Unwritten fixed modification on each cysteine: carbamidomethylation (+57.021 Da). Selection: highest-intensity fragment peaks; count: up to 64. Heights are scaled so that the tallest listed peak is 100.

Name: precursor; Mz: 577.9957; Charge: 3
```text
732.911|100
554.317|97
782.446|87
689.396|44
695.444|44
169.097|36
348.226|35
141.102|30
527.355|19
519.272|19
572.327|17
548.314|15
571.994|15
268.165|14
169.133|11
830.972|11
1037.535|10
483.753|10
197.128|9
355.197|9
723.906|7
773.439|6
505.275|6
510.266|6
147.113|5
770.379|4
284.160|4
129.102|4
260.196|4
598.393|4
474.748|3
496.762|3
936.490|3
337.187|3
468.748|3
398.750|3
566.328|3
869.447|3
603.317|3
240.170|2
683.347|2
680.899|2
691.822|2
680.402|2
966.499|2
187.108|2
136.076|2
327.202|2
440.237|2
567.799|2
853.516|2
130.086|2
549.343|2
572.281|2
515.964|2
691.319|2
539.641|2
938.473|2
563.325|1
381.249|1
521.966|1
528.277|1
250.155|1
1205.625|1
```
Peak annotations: 129.10 = y1-H2O | 130.09 = y1-NH3 | 141.10 = a2 | 147.11 = y1 | 169.10 = b2 | 169.13 = int(PV-CO) | 187.11 = int(VS) | 197.13 = int(PV) | 240.17 = a3 | 250.16 = b3-H2O | 260.20 = y2 | 268.17 = b3 | 284.16 = int(PVS) | 327.20 = a4 | 337.19 = b4-H2O | 348.23 = y7^2 | 355.20 = b4 | 381.25 = int(PGLL) | 398.75 = y8^2 | 440.24 = b9^2 | 468.75 = b10^2 | 510.27 = b11-H2O^2 | 519.27 = b11^2 | 521.97 = y16^3 | 527.36 = y5 | 549.34 = int(PAPGLL) | 554.32 = y17^3 | 567.80 = b12^2 | 571.99 = prec-H2O^3 | 572.33 = prec-H2O^3 isotope | 598.39 = y6 | 603.32 = b13^2 | 689.40 = y14^2 | 695.44 = y7 | 723.91 = y15-H2O^2 | 732.91 = y15^2 | 773.44 = y16-H2O^2 | 782.45 = y16^2 | 830.97 = y17^2 | 853.52 = y9 | 936.49 = b10 | 1037.54 = b11 | 1205.63 = b13
Best candidate: APVSPRSPSGTPAPGLLK (prob. 0.99)
Theoretical neutral mass: 1730.9679 Da
Neutral mass: 1730.965 Da
Residues whose order the peaks leave open: P5-S9, P14-L16

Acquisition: MS/MS fragmentation: HCD. These are synthetic peptides, not a digest.